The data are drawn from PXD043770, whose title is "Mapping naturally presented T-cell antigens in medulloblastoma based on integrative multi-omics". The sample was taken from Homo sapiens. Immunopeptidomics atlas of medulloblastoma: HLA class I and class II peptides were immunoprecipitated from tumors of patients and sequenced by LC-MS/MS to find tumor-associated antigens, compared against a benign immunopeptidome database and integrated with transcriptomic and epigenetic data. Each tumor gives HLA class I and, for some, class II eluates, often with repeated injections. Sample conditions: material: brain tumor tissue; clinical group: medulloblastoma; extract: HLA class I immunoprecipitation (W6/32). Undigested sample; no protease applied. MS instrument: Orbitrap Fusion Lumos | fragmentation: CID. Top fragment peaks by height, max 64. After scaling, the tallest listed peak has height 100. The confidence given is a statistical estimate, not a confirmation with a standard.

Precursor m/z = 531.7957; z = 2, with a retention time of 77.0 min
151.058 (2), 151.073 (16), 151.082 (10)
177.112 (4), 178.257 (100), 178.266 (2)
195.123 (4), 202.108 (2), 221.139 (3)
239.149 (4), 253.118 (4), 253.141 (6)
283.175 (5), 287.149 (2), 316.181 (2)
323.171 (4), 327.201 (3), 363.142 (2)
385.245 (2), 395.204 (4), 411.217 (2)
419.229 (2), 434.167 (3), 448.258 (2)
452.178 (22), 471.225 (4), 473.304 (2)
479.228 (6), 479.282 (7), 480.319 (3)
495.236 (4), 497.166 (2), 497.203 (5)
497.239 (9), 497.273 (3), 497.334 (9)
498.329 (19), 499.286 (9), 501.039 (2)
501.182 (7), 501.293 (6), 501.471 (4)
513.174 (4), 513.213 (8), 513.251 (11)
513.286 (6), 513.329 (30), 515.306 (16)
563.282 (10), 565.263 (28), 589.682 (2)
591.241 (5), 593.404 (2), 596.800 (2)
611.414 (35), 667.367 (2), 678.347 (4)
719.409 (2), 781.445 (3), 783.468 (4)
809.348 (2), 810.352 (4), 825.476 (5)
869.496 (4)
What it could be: {"ATVIIIGDNF": "probable, 90%"}
Error: +1.1 ppm | Bond coverage: 4 of 9 | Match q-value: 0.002 | Order taken from the database: A1-I4, G7-D8, N9-F10
Peak annotations:
611.41 b6
565.26 y5
452.18 y4
498.33 b5
678.35 y6
783.47 b8
434.17 y4-H2O
480.32 b5-H2O
593.40 b6-H2O
385.25 b4